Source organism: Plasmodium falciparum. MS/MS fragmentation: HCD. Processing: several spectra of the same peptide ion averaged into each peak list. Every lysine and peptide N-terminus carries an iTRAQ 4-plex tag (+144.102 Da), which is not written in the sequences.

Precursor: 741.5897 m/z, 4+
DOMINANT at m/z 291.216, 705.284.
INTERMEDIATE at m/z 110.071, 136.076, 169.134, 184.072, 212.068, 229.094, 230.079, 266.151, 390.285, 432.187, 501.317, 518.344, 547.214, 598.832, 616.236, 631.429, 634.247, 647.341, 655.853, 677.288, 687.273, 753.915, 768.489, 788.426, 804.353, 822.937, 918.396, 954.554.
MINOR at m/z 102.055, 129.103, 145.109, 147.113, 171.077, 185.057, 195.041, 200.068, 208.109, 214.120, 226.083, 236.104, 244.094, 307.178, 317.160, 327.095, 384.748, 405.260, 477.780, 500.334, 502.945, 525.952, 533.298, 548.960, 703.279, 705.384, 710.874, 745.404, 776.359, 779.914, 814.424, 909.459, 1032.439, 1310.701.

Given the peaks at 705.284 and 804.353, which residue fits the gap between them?
Difference 99.069, in line with valine (V) (residue mass 99.068).

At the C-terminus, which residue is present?
Lysine (K)

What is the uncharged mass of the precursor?
It is 2962.330 Da, since (m/z − 1.00728) × 4 gives that value.

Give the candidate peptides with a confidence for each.
GDDDSAVNNNGSS[Phospho]PVNNQGEHIQVK, 95%; or GDDDSAVNNNGS[Phospho]SPVNNQGEHIQVK, 5%
Positional isomers that this scan does not fully resolve.

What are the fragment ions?
705.284 = b(6) | 291.216 = y(1) | 547.214 = b(4) | 655.853 = y(10)²⁺ | 804.353 = b(7) | 634.247 = b(5) | 687.273 = b(6)-H2O | 753.915 = y(12)²⁺ | 432.187 = b(3) | 518.344 = y(3) | 616.236 = b(5)-H2O | 390.285 = y(2) | 631.429 = y(4) | 229.094 = internal NN | 768.489 = y(5) | 954.554 = y(7) | 501.317 = y(3)-NH3 | 918.396 = b(8) | 110.071 = imm. H | 598.832 = y(9)²⁺ | 677.288 = a(6) | 647.341 = y(10)-NH3²⁺ | 788.426 = y(13)-H3PO4²⁺ | 705.384 = y(11)²⁺ | 145.109 = cleaved tag | 745.404 = y(12)-NH3²⁺ | 384.748 = y(5)²⁺ | 500.334 = y(3)-H2O | 477.780 = y(7)²⁺ | 317.160 = b(2) | 502.945 = y(12)³⁺ | 533.298 = y(8)-NH3²⁺ | 214.120 = internal VN | 776.359 = a(7) | 102.055 = imm. E | 1310.701 = y(10) | 1032.439 = b(9)

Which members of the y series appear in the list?
y1, y2, y3, y4, y5, y7, y9, y10, y11 and y12.